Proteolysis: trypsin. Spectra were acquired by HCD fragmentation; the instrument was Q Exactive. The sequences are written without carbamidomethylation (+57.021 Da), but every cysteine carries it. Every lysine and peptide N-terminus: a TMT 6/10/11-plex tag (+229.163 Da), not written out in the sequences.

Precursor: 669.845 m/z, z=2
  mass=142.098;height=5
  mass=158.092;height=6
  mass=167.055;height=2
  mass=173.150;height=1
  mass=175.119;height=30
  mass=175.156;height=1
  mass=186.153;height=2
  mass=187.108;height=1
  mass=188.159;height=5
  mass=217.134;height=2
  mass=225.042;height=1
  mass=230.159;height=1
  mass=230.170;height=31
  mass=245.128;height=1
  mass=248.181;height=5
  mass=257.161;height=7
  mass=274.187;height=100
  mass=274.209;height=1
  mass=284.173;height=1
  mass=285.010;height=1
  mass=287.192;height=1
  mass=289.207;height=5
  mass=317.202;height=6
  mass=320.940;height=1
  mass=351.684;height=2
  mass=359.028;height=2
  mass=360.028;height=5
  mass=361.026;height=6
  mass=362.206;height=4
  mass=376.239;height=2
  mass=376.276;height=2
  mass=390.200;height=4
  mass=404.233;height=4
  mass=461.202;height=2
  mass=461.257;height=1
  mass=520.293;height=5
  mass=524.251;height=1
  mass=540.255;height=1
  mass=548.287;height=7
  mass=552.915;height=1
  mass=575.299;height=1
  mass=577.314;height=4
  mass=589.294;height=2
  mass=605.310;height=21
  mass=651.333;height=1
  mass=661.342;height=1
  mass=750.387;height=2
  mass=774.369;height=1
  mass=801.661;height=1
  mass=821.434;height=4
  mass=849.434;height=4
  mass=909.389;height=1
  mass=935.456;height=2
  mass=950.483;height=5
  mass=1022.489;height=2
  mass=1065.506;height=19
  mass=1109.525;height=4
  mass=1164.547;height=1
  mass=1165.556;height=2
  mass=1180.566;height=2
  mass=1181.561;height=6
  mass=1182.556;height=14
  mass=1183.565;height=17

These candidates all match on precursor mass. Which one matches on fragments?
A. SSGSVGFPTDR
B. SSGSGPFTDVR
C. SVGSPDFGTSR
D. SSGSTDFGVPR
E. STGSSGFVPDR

SSGSGPFTDVR, candidate B. Number of matched b and y ions: 7 for A, 12 for B, 3 for C, 7 for D and 3 for E.

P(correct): 99%
Fragment ions:
158.09	y1-17
175.12	y1
217.13	internal PF-28
230.17	intact tag
245.13	internal PF
257.16	y2-17
274.19	y2
289.21	a1
317.20	b1
376.24	a2
404.23	b2
461.20	internal PFTD
461.26	b3
520.29	a4
548.29	b4
577.31	a5
605.31	b5
774.37	y7-17
821.43	a7
849.43	b7
935.46	y9
950.48	b8
1022.49	y10
1065.51	b9